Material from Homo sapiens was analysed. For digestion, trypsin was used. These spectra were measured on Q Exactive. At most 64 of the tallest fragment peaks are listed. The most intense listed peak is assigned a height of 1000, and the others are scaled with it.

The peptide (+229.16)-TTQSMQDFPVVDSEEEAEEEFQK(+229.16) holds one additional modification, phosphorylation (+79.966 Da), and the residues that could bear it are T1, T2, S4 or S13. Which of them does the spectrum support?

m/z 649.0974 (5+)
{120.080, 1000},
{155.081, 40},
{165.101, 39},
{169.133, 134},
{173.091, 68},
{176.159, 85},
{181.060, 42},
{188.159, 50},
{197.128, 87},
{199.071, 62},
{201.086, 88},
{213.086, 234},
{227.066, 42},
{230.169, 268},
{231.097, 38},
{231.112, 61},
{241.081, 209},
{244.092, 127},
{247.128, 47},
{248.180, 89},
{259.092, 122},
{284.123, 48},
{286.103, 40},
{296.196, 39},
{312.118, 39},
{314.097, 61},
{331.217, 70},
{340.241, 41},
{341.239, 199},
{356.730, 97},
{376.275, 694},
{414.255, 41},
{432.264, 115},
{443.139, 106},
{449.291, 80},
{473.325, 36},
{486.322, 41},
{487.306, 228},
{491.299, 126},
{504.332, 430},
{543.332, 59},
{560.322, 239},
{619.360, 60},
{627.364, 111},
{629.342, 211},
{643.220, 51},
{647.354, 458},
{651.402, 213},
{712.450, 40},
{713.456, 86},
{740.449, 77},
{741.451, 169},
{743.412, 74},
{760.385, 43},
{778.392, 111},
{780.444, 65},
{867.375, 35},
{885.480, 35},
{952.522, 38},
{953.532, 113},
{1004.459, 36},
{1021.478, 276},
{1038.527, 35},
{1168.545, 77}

Modification site S13, peptide (+229.16)-TTQSMQDFPVVDS(+79.97)EEEAEEEFQK(+229.16). With the modification on S13 there is a fit to b4 at 647.354, b5 at 778.392 and b7 at 1021.478; with it on S4 there is not. The signal assigned to b3 at 560.322, b4 at 647.354 and b7 at 1021.478 is compatible with S13 and not with T2. Fits S13, not T1: b3 at 560.322, b4 at 647.354 and b7 at 1021.478.

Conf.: secure
Peaks accounted for: {"120.080": "imm. F", "169.133": "int(PV-CO)", "173.091": "int(EA-CO)", "197.128": "int(PV)", "201.086": "int(EA)", "230.169": "whole tag", "231.097": "int(EE-CO)", "241.081": "int(EE-H2O)", "244.092": "int(QD)", "259.092": "int(EE)", "296.196": "int(PVV)", "331.217": "b1", "376.275": "y1", "414.255": "b2-H2O", "432.264": "b2", "486.322": "y2-H2O", "487.306": "y2-NH3", "504.332": "y2", "560.322": "b3", "619.360": "a4", "629.342": "b4-H2O", "647.354": "b4", "651.402": "y3", "760.385": "b5-H2O", "778.392": "b5", "780.444": "y4", "1004.459": "b7-NH3", "1021.478": "b7", "1038.527": "y6", "1168.545": "b8"}